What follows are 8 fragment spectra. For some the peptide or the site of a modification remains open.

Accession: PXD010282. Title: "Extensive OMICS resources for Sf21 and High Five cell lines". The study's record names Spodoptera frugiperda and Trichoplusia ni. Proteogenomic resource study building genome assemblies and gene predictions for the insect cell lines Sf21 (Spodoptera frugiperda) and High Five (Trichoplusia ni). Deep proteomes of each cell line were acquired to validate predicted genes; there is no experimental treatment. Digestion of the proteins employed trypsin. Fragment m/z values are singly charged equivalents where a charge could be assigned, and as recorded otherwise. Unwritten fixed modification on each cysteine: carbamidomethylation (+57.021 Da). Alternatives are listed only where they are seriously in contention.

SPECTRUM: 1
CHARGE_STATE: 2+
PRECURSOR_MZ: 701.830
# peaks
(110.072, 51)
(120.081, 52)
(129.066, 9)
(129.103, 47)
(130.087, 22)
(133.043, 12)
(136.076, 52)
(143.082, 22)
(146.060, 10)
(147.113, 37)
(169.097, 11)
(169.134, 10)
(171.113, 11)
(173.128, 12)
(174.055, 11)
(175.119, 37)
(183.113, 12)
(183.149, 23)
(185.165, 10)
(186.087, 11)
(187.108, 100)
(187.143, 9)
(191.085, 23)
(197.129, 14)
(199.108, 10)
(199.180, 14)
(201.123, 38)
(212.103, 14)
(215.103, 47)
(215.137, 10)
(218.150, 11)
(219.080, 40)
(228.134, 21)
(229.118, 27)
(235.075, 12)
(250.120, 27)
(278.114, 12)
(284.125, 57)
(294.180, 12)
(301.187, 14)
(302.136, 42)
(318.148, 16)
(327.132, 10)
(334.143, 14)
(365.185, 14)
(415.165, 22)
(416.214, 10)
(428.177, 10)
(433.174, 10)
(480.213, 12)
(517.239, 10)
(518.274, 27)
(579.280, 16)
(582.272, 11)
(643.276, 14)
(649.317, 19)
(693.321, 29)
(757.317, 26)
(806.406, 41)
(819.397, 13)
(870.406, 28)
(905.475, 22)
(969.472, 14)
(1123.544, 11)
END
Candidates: {"DVSMVINYDM[+15.9949]AK with an M+1 precursor": "high, 90%"}
Molecular formula: C59H96N14O21S2; Theoretical neutral mass: 1400.6316 Da; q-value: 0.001; Observed mass: 1401.645 Da (M+1 peak)
Fragment assignments: 187.108 (a2) | 284.125 (b3-H2O) | 136.076 (immonium Y) | 215.103 (b2) | 129.103 (y1-H2O) | 302.136 (b3) | 806.406 (y7-CH4SO) | 201.123 (y2-NH3) | 147.113 (y1) | 693.321 (y6-CH4SO) | 870.406 (y7) | 757.317 (y6) | 415.165 (b4-H2O) | 130.087 (y1-NH3) | 905.475 (y8-CH4SO) | 318.148 (internal-VSM) | 579.280 (y5-CH4SO) | 365.185 (y3) | 643.276 (y5) | 301.187 (y3-CH4SO) | 969.472 (y8) | 480.213 (y4) | 218.150 (y2) | 1123.544 (y10-CH4SO) | 416.214 (y4-CH4SO) | 433.174 (b4)

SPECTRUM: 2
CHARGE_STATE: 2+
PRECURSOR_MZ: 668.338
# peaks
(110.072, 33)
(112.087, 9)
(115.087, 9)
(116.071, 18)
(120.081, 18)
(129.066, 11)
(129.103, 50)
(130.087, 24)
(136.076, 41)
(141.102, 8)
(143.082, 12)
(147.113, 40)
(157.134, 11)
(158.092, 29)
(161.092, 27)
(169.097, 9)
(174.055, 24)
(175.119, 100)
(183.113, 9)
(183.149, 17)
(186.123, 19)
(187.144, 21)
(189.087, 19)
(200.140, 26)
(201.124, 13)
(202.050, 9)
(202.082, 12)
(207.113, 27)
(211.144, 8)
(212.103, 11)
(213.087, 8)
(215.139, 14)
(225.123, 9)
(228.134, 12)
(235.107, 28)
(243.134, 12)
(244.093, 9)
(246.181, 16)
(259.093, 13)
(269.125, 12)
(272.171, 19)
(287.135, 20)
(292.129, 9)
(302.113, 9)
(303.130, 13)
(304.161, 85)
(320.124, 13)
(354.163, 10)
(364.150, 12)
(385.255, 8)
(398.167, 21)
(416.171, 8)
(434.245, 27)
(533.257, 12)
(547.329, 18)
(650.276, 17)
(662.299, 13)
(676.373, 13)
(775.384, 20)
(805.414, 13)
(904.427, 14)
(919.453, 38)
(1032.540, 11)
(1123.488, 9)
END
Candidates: {"TSNLNEELGMVK with an M+1 precursor": "very high, 99%"}
Molecular formula: C55H95N15O21S; Theoretical neutral mass: 1333.6548 Da; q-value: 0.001; Observed mass: 1334.661 Da (M+1 peak)
Fragment assignments: 129.103 (y1-H2O) | 147.113 (y1) | 919.453 (y8) | 161.092 (a2) | 434.245 (y4) | 130.087 (y1-NH3) | 189.087 (b2) | 547.329 (y5) | 246.181 (y2) | 303.130 (b3) | 805.414 (y7) | 676.373 (y6) | 1032.540 (y9)

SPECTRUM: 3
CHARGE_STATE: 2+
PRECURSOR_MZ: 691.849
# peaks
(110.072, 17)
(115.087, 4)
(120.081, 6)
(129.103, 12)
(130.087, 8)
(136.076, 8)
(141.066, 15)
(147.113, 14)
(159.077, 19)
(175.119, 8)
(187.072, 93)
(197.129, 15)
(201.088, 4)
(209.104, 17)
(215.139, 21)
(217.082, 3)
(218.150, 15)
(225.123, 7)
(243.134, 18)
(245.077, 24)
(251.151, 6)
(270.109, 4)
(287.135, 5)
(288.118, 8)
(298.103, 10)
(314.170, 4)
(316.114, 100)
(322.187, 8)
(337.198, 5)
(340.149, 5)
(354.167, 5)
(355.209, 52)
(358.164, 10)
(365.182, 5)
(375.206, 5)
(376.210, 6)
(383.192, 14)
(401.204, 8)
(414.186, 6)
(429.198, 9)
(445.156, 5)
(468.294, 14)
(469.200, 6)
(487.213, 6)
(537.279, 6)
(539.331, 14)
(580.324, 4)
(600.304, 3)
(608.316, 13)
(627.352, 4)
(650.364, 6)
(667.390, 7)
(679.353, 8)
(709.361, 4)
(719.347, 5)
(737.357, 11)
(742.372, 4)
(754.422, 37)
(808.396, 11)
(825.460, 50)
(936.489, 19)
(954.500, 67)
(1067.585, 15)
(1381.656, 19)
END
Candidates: {"ADEIEASQALHAK": "moderate, 75%", "ADELEASQALHAK": "very low, 25%"}
The sequence fits with Ile and with Leu.
Observed mass: 1381.683 Da
Fragment assignments (top candidate): 316.114 (b3) | 187.072 (b2) | 954.500 (y9) | 355.209 (y3) | 825.460 (y8) | 754.422 (y7) | 245.077 (internal-DE) | 215.139 (internal-EI-CO) | 159.077 (a2) | 936.489 (y9-H2O) | 243.134 (internal-EI) | 110.072 (immonium H) | 209.104 (internal-HA) | 1067.585 (y10) | 218.150 (y2) | 539.331 (y5) | 147.113 (y1) | 468.294 (y4) | 129.103 (y1-H2O) | 298.103 (b3-H2O) | 358.164 (internal-DEI) | 429.198 (b4) | 401.204 (a4) | 288.118 (a3) | 322.187 (internal-ALH) | 130.087 (y1-NH3) | 667.390 (y6) | 225.123 (internal-EI-H2O) | 650.364 (y6-NH3) | 251.151 (internal-LH) | 287.135 (internal-ASQ) | 337.198 (y3-H2O) | 340.149 (internal-DEI-H2O) | 314.170 (internal-IEA) | 201.088 (internal-EA) | 217.082 (internal-DE-CO)

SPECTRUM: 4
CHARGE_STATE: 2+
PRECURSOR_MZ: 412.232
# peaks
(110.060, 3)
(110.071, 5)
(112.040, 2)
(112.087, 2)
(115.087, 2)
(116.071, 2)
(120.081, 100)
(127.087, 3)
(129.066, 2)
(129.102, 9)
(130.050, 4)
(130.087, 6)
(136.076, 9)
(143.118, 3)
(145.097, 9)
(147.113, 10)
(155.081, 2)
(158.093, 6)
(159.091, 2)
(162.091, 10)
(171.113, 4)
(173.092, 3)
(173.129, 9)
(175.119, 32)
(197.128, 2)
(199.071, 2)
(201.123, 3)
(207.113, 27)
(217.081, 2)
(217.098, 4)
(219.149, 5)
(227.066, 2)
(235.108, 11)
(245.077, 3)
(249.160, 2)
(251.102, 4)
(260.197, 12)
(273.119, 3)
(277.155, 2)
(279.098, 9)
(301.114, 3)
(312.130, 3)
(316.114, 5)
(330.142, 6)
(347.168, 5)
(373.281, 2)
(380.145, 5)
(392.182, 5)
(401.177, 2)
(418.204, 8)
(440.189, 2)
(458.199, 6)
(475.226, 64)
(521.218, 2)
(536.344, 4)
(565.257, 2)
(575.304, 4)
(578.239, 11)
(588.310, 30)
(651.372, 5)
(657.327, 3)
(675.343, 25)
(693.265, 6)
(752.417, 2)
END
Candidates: {"ATDYIIK": "high, 90%"}
Molecular formula: C38H62N8O12; Theoretical neutral mass: 822.4487 Da; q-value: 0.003; Observed mass: 822.449 Da
Fragment assignments: 260.197 (y2) | 147.113 (y1) | 136.076 (immonium Y) | 129.102 (y1-H2O) | 145.097 (a2) | 130.087 (y1-NH3) | 651.372 (y5) | 536.344 (y4) | 173.092 (b2) | 155.081 (b2-H2O) | 752.417 (y6) | 373.281 (y3)

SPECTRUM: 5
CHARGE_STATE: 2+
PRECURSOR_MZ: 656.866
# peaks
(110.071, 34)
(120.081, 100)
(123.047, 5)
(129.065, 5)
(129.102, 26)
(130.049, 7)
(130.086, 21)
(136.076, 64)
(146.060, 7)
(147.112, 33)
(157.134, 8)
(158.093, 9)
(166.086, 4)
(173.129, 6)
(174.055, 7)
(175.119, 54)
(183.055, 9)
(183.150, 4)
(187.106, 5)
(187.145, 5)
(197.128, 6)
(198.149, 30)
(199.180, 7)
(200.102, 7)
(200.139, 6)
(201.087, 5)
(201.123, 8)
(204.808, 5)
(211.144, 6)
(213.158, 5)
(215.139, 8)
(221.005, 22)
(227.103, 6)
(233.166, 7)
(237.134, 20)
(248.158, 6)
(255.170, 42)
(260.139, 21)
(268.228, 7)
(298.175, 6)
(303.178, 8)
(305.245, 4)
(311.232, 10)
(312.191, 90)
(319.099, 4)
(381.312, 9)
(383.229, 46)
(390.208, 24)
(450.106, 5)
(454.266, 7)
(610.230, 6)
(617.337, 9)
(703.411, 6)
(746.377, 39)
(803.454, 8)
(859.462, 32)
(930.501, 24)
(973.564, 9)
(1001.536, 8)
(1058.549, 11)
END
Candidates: {"[+27.9949]-ILGAALENLSAGR": "high, 90%"}
Molecular formula: C56H97N17O19; Theoretical neutral mass: 1311.7147 Da; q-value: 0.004; Observed mass: 1311.717 Da
Fragment assignments: 312.191 (b3) | 175.119 (y1) | 383.229 (b4) | 255.170 (b2) | 746.377 (y7) | 859.462 (y8) | 390.208 (y4) | 930.501 (y9) | 1058.549 (y11) | 158.093 (y1-NH3) | 617.337 (y6) | 201.123 (internal-LS) | 303.178 (y3) | 1001.536 (y10) | 454.266 (b5) | 200.102 (internal-GAA) | 173.129 (internal-LS-CO) | 129.065 (internal-GA)

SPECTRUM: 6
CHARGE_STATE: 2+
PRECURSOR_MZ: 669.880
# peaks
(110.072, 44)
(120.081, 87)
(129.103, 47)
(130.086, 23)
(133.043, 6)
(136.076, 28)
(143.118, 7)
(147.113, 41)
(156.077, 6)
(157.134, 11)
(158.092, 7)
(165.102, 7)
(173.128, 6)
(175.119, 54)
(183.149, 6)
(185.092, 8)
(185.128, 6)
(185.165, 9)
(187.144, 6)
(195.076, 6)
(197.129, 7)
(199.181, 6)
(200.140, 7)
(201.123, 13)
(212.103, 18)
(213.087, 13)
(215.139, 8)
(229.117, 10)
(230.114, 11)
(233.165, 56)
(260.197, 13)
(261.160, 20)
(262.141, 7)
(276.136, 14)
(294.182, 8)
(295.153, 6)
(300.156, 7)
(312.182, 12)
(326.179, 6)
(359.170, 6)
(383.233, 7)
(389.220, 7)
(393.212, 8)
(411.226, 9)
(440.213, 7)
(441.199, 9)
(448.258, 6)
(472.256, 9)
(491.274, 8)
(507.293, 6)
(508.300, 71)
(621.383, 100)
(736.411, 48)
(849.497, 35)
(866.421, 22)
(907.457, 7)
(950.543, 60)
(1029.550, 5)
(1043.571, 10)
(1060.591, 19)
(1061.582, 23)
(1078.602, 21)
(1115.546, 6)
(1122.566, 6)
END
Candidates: {"LFQTLDLPVHR": "very high, 99%"}
Molecular formula: C62H99N17O16; Theoretical neutral mass: 1337.7456 Da; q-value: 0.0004; Observed mass: 1337.745 Da
Fragment assignments: 621.383 (y5) | 120.081 (immonium F) | 508.300 (y4) | 950.543 (y8) | 233.165 (a2) | 175.119 (y1) | 736.411 (y6) | 110.072 (immonium H) | 849.497 (y7) | 1061.582 (y9-NH3) | 1078.602 (y9) | 261.160 (b2) | 1060.591 (y9-H2O) | 212.103 (internal-QT-H2O) | 276.136 (internal-FQ) | 201.123 (internal-LD-CO) | 312.182 (y2) | 230.114 (internal-QT) | 229.117 (internal-LD) | 472.256 (b4-H2O) | 215.139 (internal-TL) | 491.274 (y4-NH3) | 197.129 (internal-PV) | 158.092 (y1-NH3) | 389.220 (b3) | 187.144 (internal-TL-CO) | 295.153 (y2-NH3)

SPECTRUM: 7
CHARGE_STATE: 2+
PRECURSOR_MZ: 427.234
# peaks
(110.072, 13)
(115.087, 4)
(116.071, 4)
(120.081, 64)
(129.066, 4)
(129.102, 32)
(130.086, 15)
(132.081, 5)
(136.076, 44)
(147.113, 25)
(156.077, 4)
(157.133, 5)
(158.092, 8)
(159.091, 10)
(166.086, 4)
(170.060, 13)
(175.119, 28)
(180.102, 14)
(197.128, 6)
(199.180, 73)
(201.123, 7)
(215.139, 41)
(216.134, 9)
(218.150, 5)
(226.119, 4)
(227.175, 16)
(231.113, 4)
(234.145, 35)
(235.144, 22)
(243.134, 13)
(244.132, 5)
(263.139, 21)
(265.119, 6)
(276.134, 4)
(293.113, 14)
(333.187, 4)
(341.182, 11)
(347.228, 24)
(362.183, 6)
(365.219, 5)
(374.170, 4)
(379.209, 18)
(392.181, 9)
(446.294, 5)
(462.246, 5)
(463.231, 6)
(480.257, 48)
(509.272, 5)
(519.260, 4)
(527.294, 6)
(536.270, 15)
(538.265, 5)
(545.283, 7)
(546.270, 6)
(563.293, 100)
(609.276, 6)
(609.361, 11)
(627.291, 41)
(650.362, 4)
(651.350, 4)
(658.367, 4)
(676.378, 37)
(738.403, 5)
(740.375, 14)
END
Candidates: {"LLM[+15.9949]TGFR": "very high, 99%"}
Molecular formula: C38H64N10O10S; Theoretical neutral mass: 852.4528 Da; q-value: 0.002; Observed mass: 852.453 Da
Fragment assignments: 563.293 (y5-CH4SO) | 199.180 (a2) | 120.081 (immonium F) | 480.257 (y4) | 627.291 (y5) | 676.378 (y6-CH4SO) | 175.119 (y1) | 379.209 (y3) | 227.175 (b2) | 740.375 (y6) | 158.092 (y1-NH3) | 362.183 (y3-NH3) | 609.276 (y5-H2O) | 463.231 (y4-NH3) | 462.246 (y4-H2O)

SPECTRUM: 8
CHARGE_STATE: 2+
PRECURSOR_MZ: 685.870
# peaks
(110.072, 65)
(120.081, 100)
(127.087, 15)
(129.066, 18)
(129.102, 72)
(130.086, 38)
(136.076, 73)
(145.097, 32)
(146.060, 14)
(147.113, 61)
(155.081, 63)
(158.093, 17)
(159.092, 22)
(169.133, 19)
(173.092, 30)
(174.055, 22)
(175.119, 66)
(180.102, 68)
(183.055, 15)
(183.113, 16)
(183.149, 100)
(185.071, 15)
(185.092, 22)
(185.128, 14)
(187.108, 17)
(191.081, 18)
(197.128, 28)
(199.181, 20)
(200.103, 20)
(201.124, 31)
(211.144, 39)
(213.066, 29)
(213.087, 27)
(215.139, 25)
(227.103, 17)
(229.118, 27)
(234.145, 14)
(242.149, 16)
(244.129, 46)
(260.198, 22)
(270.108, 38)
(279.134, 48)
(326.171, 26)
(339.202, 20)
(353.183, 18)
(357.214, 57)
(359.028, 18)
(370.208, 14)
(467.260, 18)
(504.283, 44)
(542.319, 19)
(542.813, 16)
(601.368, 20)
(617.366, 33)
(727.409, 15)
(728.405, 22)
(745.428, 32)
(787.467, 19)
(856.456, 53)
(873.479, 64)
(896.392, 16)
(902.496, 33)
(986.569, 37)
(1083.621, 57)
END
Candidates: {"ATDPIQQLFLD[-18.0106]K": "high, 90%"}
Molecular formula: C63H99N15O19; Theoretical neutral mass: 1369.7242 Da; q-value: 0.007; Observed mass: 1369.725 Da
Fragment assignments: 183.149 (internal-PI-CO) | 120.081 (immonium F) | 129.102 (y1-H2O) | 873.479 (y7) | 155.081 (b2-H2O) | 147.113 (y1) | 1083.621 (y9) | 357.214 (y3) | 856.456 (y7-NH3) | 244.129 (y2) | 504.283 (y4) | 211.144 (internal-PI) | 270.108 (b3-H2O) | 130.086 (y1-NH3) | 986.569 (y8) | 617.366 (y5) | 745.428 (y6) | 145.097 (a2) | 173.092 (b2) | 213.087 (internal-DP) | 326.171 (internal-DPI) | 185.092 (internal-DP-CO) | 728.405 (y6-NH3) | 339.202 (y3-H2O) | 542.319 (y9 2+) | 467.260 (internal-PIQQ) | 227.103 (y2-NH3) | 242.149 (internal-IQ) | 727.409 (y6-H2O) | 370.208 (internal-IQQ)